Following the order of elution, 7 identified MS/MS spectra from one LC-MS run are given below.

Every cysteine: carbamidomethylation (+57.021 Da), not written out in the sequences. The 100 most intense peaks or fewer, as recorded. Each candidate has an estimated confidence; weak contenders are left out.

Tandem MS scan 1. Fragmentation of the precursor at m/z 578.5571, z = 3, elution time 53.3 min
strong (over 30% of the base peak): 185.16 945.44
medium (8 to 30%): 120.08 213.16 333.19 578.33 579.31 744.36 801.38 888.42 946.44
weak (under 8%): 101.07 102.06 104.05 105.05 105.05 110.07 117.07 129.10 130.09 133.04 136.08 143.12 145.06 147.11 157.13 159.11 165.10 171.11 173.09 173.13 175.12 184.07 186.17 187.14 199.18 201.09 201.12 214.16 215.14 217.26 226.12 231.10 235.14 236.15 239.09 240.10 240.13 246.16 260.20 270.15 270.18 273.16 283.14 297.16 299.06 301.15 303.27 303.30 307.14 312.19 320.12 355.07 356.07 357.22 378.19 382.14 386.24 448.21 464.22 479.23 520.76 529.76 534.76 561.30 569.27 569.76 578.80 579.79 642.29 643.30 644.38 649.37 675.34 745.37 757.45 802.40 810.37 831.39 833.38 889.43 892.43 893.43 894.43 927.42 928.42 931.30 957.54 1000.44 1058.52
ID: FCEHCPTCYTACK (0.90)
Measured neutral mass: 1732.649 Da
Fragment matches:
imm. E: 102.06
imm. H: 110.07
imm. F: 120.08
y1-H2O: 129.10
y1-NH3: 130.09
imm. C(cam): 133.04
imm. Y: 136.08
y1: 147.11
y2: 307.14
y3: 378.19
y4: 479.23
y5: 642.29

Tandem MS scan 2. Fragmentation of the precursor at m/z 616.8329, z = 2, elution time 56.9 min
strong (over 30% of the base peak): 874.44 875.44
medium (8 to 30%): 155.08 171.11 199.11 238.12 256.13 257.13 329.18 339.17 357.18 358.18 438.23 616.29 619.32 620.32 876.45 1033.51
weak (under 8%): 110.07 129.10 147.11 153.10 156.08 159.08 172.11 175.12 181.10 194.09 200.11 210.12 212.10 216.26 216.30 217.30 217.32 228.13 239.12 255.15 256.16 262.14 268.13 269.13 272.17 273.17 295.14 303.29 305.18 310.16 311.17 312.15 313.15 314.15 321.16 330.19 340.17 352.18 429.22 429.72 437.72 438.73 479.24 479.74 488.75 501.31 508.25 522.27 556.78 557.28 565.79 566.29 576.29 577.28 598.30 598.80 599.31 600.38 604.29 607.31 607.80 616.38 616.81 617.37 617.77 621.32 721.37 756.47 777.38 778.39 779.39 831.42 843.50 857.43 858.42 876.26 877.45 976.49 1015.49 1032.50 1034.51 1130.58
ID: GASSSSGVVVQVR (0.90)
Measured neutral mass: 1231.651 Da
Fragment matches:
y1: 175.12
y4: 501.31
y5: 600.38
y7: 756.47
b10: 831.42
y8: 843.50
Looks chimeric with: TPGTPGTPSYPR, 2+, precursor 615.81. Ions: b2 199.11, b3 256.13, y2 272.17, b4 357.18, y5 619.32, y7 777.38, y8 874.44

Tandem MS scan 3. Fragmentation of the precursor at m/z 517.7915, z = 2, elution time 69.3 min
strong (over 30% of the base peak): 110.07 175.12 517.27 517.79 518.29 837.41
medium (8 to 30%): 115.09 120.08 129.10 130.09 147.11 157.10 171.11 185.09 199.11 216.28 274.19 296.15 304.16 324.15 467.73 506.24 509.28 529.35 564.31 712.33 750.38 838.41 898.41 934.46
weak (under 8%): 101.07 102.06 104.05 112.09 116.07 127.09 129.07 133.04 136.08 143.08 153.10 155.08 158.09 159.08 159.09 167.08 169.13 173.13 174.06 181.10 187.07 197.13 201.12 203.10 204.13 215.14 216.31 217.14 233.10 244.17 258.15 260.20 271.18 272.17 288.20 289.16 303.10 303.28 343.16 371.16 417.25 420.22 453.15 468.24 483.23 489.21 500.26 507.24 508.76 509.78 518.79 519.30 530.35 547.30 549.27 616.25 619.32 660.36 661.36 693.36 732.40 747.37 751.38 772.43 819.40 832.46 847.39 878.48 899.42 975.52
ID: RFSDIQIR (0.99)
Measured neutral mass: 1033.568 Da
Fragment matches:
imm. Q: 101.07
imm. R-NH3: 112.09
imm. F: 120.08
y1-NH3: 158.09
y1: 175.12
y2-NH3: 271.18
y2: 288.20
b4-NH3: 489.21
b4: 506.24
b4 13C: 507.24
parent-NH3^2+: 509.28
parent-NH3^2+ 13C: 509.78
parent^2+: 517.79
parent^2+ 13C: 518.29
parent^2+ 13C2: 518.79
parent^2+ 13C3: 519.30
y4: 529.35
y4 13C: 530.35
b5: 619.32
b6: 747.37
y7: 878.48
Looks chimeric with: TPSGEFLER, 2+, precursor 518.26. Ions: b2 199.11, y2 304.16, b4 343.16, y4 564.31, y5 693.36, y6 750.38, y7 837.41, y8 934.46

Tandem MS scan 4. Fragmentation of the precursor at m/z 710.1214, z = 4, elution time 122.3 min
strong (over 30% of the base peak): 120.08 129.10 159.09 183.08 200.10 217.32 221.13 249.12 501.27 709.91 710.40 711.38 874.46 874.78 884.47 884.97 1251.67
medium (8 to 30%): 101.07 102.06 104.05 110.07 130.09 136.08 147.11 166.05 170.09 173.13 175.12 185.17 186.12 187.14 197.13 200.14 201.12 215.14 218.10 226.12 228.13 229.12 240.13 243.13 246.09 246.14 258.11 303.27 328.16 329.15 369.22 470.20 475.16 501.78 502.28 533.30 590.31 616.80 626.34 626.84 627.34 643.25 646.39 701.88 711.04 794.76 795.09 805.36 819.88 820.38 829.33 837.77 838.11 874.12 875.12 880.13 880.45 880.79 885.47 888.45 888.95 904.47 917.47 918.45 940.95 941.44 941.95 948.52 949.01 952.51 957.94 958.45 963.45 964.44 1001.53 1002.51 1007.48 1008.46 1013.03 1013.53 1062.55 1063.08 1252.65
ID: AQQEAWVEKPSFGKPLEEHLTISGR (0.99)
Measured neutral mass: 2836.456 Da
Fragment matches:
imm. Q: 101.07
imm. E: 102.06
imm. H: 110.07
imm. F: 120.08
imm. W: 159.09
y1: 175.12
b2-NH3: 183.08
b2: 200.10
b3: 328.16
QEA internal: 329.15
y5: 533.30
y11^2+: 626.34
y11^2+ 13C: 626.84
y11^2+ 13C2: 627.34
y6: 646.39
y23^3+: 880.13
y23^3+ 13C: 880.45
y23^3+ 13C2: 880.79
y16^2+: 884.47
y16^2+ 13C: 884.97
b24^3+: 888.45
y17^2+: 948.52
y17^2+ 13C: 949.01
y18^2+: 1013.03
y18^2+ 13C: 1013.53
y11: 1251.67

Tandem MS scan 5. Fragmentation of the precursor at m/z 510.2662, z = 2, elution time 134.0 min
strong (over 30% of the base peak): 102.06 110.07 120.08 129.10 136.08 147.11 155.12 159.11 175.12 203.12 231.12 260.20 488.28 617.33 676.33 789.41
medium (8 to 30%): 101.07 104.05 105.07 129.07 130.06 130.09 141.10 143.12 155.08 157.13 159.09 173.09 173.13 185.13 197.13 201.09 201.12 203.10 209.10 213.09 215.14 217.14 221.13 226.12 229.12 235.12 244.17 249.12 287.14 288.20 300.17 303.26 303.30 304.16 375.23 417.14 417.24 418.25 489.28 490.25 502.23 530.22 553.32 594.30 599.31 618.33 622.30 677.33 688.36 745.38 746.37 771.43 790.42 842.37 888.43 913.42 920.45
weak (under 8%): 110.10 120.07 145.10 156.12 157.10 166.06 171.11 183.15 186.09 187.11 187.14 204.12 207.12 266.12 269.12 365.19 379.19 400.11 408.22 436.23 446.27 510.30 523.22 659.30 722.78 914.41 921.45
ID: VMIWDDLK (0.99)
Measured neutral mass: 1018.518 Da
Fragment matches:
imm. M: 104.05
y1-H2O: 129.10
y1-NH3: 130.09
y1: 147.11
imm. W: 159.09
a2: 203.12
a2 13C: 204.12
b2: 231.12
y2: 260.20
WDD internal: 417.14
y4: 490.25
IWDD internal: 530.22
y5-NH3: 659.30
y5: 676.33
y5 13C: 677.33
y6: 789.41
y6 13C: 790.42
y7: 920.45
y7 13C: 921.45

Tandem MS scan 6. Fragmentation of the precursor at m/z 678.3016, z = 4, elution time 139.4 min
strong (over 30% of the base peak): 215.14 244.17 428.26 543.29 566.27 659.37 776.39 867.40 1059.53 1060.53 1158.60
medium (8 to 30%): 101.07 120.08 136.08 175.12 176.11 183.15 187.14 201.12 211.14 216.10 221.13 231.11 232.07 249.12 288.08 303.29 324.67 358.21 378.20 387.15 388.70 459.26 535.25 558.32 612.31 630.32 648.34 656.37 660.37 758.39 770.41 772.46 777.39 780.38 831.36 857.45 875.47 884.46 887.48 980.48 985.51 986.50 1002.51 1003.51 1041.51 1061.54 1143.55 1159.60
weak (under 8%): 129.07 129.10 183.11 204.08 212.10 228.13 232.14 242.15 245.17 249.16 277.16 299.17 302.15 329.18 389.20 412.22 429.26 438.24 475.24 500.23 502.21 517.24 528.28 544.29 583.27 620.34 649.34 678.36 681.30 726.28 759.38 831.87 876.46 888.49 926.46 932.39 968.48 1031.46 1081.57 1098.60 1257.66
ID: SQHFFDTSVPLMDDGDDNTLYHR (0.90)
Measured neutral mass: 2709.177 Da
Fragment matches:
imm. Q: 101.07
imm. F: 120.08
imm. Y: 136.08
y1: 175.12
b2: 216.10
y3: 475.24
b4: 500.23
y8^2+: 517.24
y12^2+: 726.28
y14^2+: 831.36
y14^2+ 13C: 831.87
b8-H2O: 932.39
b9-H2O: 1031.46

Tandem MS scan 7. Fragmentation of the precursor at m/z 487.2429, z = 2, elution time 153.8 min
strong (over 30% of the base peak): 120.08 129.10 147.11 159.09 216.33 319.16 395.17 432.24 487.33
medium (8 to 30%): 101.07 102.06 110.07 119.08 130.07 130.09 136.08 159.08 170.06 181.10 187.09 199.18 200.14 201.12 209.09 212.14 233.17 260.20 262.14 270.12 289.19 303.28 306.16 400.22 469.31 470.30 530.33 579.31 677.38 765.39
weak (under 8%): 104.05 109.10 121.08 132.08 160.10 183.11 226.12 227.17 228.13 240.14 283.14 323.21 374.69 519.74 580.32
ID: [Gln->pyro-Glu]-QPWFLGDK (0.99)
Measured neutral mass: 972.471 Da
Fragment matches:
imm. Q: 101.07
imm. F: 120.08
imm. F 13C: 121.08
y1-H2O: 129.10
y1-NH3: 130.09
y1: 147.11
imm. W: 159.09
imm. W 13C: 160.10
a2: 181.10
b2: 209.09
y2: 262.14
y3: 319.16
y6-NH3^2+: 374.69
b3: 395.17
y4: 432.24
y5: 579.31
y5 13C: 580.32
y6: 765.39

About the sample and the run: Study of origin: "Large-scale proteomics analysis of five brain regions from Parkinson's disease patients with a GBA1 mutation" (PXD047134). The sample material stems from Homo sapiens. Conditions of this sample: material: brain tissue; clinical group: control. The digestion used trypsin. Fragment spectra were generated by HCD and measured on Q Exactive HF.